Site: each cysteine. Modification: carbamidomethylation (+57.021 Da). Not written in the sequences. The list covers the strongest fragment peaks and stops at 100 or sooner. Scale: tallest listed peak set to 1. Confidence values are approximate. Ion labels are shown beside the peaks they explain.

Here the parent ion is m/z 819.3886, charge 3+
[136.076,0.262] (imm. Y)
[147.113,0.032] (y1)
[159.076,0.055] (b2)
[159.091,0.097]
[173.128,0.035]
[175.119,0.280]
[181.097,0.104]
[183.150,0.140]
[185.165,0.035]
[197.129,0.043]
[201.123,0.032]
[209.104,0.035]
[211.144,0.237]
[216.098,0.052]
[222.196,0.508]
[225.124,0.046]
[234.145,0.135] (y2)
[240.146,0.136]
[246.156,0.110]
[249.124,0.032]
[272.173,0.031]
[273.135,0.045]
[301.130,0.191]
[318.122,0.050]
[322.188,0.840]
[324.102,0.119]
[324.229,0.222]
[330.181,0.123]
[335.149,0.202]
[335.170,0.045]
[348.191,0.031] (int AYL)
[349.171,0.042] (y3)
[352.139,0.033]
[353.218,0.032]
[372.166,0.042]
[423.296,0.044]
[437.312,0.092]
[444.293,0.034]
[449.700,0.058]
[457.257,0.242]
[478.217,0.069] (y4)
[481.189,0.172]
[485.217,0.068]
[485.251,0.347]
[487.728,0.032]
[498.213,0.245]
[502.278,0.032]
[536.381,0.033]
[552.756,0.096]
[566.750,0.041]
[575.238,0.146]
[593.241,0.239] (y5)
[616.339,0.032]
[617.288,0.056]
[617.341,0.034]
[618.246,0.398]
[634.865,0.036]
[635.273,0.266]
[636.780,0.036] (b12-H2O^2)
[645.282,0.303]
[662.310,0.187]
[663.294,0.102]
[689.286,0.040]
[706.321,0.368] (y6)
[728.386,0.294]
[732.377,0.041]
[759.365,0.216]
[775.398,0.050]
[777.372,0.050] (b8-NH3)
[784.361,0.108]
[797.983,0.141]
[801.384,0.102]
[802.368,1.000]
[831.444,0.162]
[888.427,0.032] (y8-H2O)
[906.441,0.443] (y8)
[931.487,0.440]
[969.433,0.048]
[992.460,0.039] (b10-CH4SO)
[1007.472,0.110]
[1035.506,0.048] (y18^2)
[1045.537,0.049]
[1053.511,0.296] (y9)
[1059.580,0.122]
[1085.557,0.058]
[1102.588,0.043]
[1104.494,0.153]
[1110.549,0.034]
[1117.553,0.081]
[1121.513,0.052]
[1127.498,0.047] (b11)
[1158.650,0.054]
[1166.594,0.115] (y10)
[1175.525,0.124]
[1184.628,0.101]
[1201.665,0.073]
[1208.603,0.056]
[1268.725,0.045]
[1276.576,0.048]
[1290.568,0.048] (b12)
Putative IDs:
- GTPMRPGPM[Oxidation]DAYLFSLIDEDSK - 70%
- GTPM[Oxidation]RPGPMDAYLFSLIDEDSK - 30%
The peaks do not settle the modification site.
Protein: glucan endo-1,3-beta-D-glucosidase (KK1_038103, A0A151RD42)
Protein positions: 300-321
Organism: Cajanus cajan

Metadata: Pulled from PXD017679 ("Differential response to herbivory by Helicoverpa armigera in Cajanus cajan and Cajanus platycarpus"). The specimen is from Cajanus cajan. The protease used was trypsin. Spectra from Q Exactive HF.